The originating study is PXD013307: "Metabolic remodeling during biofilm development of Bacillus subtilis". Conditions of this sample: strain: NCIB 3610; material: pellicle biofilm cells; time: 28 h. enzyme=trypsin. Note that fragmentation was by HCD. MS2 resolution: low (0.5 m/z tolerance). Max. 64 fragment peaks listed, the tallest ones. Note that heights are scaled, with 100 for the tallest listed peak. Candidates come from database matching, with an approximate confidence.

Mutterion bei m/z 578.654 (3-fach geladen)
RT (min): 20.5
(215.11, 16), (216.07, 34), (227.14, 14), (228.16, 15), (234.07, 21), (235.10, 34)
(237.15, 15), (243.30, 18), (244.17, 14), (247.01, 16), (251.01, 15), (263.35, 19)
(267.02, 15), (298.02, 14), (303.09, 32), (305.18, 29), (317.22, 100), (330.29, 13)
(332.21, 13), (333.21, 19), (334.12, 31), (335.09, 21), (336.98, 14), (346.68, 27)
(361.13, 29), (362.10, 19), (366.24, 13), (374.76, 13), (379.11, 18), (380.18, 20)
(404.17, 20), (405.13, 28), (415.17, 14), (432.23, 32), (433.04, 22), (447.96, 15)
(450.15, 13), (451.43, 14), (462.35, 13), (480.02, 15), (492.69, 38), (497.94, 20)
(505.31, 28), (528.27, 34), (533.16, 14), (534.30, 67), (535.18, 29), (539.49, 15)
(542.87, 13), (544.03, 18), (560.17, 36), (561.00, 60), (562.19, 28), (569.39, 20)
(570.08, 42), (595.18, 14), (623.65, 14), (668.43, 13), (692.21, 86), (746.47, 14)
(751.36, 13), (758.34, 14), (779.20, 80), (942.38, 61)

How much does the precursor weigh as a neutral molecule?
Result 1732.940 Da; calc: (m/z − 1.00728) × 3.

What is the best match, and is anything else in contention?
IEHIEEPKTEPGKVK, probability 0.99

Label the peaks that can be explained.
y5 = 528.27, y7 = 758.34, y9^2 = 492.69, y13^2 = 746.47, b2 = 243.30, b3 = 380.18, b6 = 751.36, b9^2 = 539.49, y2-18 = 228.16, a2 = 215.11

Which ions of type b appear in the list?
b2, b3, b6 and b9.

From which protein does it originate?
(R,R)-butanediol dehydrogenase (bdhA, O34788), residues 14 to 28.

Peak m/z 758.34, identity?
m/z 758.34 is y7: the last 7 residues (TEPGKVK), charge 1+.

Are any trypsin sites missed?
2 altogether: after K8 and K13.